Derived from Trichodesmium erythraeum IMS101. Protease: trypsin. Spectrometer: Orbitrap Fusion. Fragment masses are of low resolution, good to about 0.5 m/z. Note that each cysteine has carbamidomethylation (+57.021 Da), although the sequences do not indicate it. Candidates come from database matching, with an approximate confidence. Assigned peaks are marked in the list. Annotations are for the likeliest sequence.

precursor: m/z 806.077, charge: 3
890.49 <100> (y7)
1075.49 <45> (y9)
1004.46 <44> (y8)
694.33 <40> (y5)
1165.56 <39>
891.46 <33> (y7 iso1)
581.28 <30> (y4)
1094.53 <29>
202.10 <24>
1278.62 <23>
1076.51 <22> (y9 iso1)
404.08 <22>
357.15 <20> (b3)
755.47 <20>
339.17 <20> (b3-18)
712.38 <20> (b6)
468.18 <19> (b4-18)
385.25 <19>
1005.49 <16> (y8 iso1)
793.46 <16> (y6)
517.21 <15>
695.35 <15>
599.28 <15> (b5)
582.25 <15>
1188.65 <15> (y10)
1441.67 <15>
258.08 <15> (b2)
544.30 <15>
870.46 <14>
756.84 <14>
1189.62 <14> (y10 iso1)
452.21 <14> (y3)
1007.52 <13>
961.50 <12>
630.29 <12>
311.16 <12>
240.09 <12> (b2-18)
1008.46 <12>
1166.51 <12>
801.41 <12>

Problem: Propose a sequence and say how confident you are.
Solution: EQVELICDQLLANPVIENYR 0.99

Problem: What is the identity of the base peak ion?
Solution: That's y7 at m/z 890.49, in other words the last 7 residues (PVIENYR), charge 1+.

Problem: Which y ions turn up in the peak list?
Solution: y3, y4, y5, y6, y7, y8, y9 and y10.

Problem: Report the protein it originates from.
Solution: Phosphoribosylformylglycinamidine synthase subunit PurS (purS, Q113W7), residues 60 to 79.